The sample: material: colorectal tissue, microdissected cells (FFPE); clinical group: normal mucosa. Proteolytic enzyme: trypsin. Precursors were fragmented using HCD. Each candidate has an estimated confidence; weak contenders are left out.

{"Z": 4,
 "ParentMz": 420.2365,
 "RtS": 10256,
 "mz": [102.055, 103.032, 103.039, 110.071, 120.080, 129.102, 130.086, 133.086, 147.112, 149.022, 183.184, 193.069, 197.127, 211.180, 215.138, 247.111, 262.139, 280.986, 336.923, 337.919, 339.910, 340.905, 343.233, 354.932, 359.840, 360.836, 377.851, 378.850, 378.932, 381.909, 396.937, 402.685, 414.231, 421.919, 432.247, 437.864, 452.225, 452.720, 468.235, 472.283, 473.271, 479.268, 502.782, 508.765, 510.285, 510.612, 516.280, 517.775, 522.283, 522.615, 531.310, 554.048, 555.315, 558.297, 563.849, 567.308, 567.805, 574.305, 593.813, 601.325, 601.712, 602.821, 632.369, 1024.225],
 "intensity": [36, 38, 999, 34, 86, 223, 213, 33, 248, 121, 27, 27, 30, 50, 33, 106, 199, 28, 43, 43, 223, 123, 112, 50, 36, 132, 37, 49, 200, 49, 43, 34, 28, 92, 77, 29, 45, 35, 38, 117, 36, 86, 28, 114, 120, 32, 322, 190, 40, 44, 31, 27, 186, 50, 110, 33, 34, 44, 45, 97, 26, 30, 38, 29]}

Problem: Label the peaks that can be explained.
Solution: 147.112 y1, 129.102 y1-18, 130.086 y1-17, 262.139 y2, 517.775 b10^2+, 508.765 b10-18^2+, 563.849 y11^2+, 421.919 y12^3+, 479.268 y14^3+, 432.247 y4, 522.615 y15^3+ 13C, 574.305 b11^2+, 522.283 y15^3+, 632.369 y12^2+, 468.235 b9^2+, 102.055 immonium E, 110.071 immonium H, 215.138 a2, 531.310 y5, 414.231 y4-18

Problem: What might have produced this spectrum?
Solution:
  IEGDHGARVVLVAVDK [very high]

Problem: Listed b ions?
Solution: b9, b10 and b11.

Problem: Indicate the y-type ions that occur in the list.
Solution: y1, y2, y4, y5, y11, y12, y14 and y15.